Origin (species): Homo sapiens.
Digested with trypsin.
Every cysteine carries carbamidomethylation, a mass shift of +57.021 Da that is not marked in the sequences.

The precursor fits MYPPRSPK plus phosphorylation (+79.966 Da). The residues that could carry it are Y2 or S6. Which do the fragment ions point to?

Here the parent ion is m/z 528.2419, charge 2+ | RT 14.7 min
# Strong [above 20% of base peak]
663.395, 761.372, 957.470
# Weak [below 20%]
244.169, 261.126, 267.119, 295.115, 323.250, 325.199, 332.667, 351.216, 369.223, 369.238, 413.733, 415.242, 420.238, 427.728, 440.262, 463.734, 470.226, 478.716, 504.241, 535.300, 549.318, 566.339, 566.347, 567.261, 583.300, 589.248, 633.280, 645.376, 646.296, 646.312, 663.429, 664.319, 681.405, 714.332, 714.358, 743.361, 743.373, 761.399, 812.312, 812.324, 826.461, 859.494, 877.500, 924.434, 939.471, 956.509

S6 is the site: MYPPRS(ph)PK. On the basis of b2 at 295.115, y5 at 664.319 and y6 at 761.372, the site that fits is S6, not Y2.

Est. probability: 0.99
Assignments:
244.169  y2
261.126  int. YP
267.119  a2
295.115  b2
332.667  y5++
351.216  int. PPR
413.733  y7-H3PO4++
566.339  y5-H3PO4
567.261  y4
646.312  y5-H2O
663.395  y6-H3PO4
664.319  y5
714.332  b6-H3PO4
743.361  y6-H2O
761.372  y6
812.312  b6
826.461  y7-H3PO4
924.434  y7